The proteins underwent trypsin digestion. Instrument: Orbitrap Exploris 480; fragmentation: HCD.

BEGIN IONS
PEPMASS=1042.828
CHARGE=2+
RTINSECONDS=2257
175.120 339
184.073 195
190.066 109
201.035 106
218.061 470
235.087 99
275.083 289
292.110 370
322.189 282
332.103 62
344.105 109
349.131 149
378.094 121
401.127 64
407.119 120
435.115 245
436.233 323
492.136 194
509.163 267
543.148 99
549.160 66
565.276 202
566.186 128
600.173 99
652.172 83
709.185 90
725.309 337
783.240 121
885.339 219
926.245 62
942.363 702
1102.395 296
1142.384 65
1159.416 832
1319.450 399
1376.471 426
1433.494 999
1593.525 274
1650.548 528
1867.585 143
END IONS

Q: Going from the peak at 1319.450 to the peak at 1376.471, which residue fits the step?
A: gap=57.021; residue=glycine (G); residue mass=57.021

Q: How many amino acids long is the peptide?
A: 18 residues long.

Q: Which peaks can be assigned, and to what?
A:
175.120 → y1 +R
322.189 → y2 +F
436.233 → y3 +N
565.276 → y4 +E
725.309 → y5 +C[Carbamidomethyl]
885.339 → y6 +C[Carbamidomethyl]
942.363 → y7 +G
1102.395 → y8 +C[Carbamidomethyl]
1159.416 → y9 +G
1319.450 → y10 +C[Carbamidomethyl]
1376.471 → y11 +G
1433.494 → y12 +G
1593.525 → y13 +C[Carbamidomethyl]
1650.548 → y14 +G
1867.585 → y16 +GC[Carbamidomethyl]
218.061 → b2 +GC[Carbamidomethyl]
275.083 → b3 +G
435.115 → b4 +C[Carbamidomethyl]
492.136 → b5 +G
652.172 → b6 +C[Carbamidomethyl]
709.185 → b7 +G
926.245 → b9 +GC[Carbamidomethyl]
1142.384 → y9-NH3
190.066 → a2
407.119 → a4
332.103 → int GC[Carbamidomethyl]GG
378.094 → int C[Carbamidomethyl]GC[Carbamidomethyl]

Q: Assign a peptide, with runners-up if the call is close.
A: GC[Carbamidomethyl]GC[Carbamidomethyl]GC[Carbamidomethyl]GGC[Carbamidomethyl]GC[Carbamidomethyl]GC[Carbamidomethyl]C[Carbamidomethyl]ENFR (99%)

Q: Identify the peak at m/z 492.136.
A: The peak at m/z 492.136 is b5: the first 5 residues (GCGCG), charge 1+.

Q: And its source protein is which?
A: Chorion class high-cysteine HCB protein 12 (P05688), residues 30 to 47; it is shared, with other genes numbering 7.

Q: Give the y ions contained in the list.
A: y1, y2, y3, y4, y5, y6, y7, y8, y9, y10, y11, y12, y13, y14 and y16.